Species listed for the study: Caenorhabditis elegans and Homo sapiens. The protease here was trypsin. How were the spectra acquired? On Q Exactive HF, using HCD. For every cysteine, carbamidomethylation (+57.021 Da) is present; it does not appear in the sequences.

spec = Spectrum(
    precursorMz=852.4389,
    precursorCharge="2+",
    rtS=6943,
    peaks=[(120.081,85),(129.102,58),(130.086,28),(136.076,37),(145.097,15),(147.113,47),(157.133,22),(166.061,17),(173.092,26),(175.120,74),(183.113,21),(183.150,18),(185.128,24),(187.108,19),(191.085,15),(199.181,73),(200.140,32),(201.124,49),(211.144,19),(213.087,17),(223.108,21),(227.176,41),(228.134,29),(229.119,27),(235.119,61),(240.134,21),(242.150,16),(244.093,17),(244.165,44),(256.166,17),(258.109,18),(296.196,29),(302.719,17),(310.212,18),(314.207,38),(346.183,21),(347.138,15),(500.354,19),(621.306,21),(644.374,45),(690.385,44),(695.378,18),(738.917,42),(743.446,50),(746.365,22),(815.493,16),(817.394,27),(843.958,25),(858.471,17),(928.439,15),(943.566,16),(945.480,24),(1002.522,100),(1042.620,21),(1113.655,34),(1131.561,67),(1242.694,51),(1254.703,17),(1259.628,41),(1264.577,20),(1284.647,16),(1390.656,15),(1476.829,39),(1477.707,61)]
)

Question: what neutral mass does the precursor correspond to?
The expression (m/z − 1.00728) × 2 evaluates to 1702.863 Da.

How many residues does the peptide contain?
Residues: 16.

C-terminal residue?
R, that is, arginine.

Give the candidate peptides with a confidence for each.
IISMQEGSDVGAVLER
P(correct): 99%

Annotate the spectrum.
1002.522,y10
175.120,y1
199.181,a2
1131.561,y11
1477.707,y14
743.446,y7
644.374,y6
227.176,b2
1259.628,y12
314.207,b3
296.196,b3-H2O
228.134,VGA internal
621.306,y12-H2O++
858.471,y8
1390.656,y13
347.138,SMQ internal